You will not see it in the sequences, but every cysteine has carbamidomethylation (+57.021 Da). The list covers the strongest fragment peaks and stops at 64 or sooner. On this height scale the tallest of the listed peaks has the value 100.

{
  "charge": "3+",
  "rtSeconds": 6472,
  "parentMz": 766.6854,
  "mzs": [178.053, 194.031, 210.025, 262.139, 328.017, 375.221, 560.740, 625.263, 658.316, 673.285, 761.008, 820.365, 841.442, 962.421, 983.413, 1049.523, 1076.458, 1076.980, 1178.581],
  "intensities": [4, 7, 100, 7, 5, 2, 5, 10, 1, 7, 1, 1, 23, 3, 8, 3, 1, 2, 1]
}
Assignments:
  262.139 y2
  375.221 y3
  1049.523 y9
  1178.581 y10
  658.316 y11 2+
  673.285 b6
  820.365 b7
  983.413 b8
  560.740 b9 2+
  625.263 b10 2+
  962.421 b16 2+
  1076.458 b18 2+
  761.008 precursor-NH3 3+
Call: TREGNDFYHEMKDSNVLDK [0.90]
Chemical formula: C97H148N28O35S | Precursor mass error: -1.7 ppm | Cleavages seen: 8 of 18 | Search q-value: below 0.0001 | Source protein: ATP synthase subunit beta (atpD, Q88BX4) | Position in protein: 182-200 | Taxon: Pseudomonas putida | Precursor neutral mass: 2297.034 Da | Order taken from the database: T1-D6, M11-V16

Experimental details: The analysed material came from Pseudomonas putida KT2440. Peptides were produced with trypsin as the protease. Measurements were performed with LTQ Orbitrap XL as the instrument.